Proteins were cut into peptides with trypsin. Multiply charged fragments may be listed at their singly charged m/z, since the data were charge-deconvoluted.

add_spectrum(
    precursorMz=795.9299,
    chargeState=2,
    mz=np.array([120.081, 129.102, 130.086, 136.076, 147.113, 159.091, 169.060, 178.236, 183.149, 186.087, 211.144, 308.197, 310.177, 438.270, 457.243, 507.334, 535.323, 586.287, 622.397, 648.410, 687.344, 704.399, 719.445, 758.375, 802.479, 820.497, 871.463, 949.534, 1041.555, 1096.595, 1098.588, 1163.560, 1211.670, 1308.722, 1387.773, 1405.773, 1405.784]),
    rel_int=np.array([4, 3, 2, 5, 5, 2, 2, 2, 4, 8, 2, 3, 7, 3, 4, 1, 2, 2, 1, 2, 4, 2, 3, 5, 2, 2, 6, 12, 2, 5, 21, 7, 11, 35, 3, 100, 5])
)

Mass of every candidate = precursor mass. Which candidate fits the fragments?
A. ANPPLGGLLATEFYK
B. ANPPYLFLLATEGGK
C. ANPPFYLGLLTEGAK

(A)
Compare the matched b and y ions: 12 for A, 5 for B and 5 for C.

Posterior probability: 99%
Identified fragments: y13 at 1405.773; y12 at 1308.722; y10 at 1098.588; y11 at 1211.670; b2 at 186.087; y2 at 310.177; y7 at 871.463; imm Y at 136.076; y6 at 758.375; y1 at 147.113; y3 at 457.243; imm F at 120.081; int PL-CO at 183.149; int PPL at 308.197; y1-H2O at 129.102; y13-H2O at 1387.773; int PLGGL at 438.270; int PPLGGL at 535.323; y9 at 1041.555; int PL at 211.144; y1-NH3 at 130.086; b2-NH3 at 169.060; y4 at 586.287